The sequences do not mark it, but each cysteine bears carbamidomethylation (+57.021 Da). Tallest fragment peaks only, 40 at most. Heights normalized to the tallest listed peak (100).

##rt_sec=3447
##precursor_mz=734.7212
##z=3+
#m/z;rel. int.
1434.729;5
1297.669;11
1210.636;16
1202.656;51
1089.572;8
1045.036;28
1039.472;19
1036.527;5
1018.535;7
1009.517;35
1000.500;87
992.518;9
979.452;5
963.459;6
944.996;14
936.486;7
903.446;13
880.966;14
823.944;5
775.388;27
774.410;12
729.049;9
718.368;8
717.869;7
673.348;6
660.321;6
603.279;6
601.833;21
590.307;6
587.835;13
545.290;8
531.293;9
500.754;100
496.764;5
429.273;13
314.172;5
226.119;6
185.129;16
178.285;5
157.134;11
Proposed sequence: IAEQNVIHSPLPQGQQWTR
ID confidence: 99%
Other candidates: none
PTMs: none
Calculated monoisotopic mass: 2201.1341 Da
Share of listed intensity explained: 86%
Bonds covered: 15 of 18
Species: Escherichia coli
Precursor neutral mass: 2201.142 Da
Residues whose order the peaks leave open: Q16-R19
Interpreted peaks:
- a2, 157.134
- b2, 185.129
- int. PQ, 226.119
- b3, 314.172
- b9^2, 496.764
- y8^2, 500.754
- b10^2, 545.290
- y4, 590.307
- b11^2, 601.833
- y17^3, 673.348
- y12^2, 717.869
- y5, 718.368
- parent-NH3^3, 729.049
- y13^2, 774.410
- y6, 775.388
- y14^2, 823.944
- y15^2, 880.966
- y7, 903.446
- y16-NH3^2, 936.486
- y16^2, 944.996
- b9, 992.518
- y8, 1000.500
- y17^2, 1009.517
- y18-NH3^2, 1036.527
- y18^2, 1045.036
- b10, 1089.572
- b11, 1202.656
- y10, 1210.636
- y11, 1297.669
- y12, 1434.729

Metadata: Derived from Escherichia coli. Digestion enzyme: trypsin. Instrument = Orbitrap Fusion Lumos; fragmentation = HCD.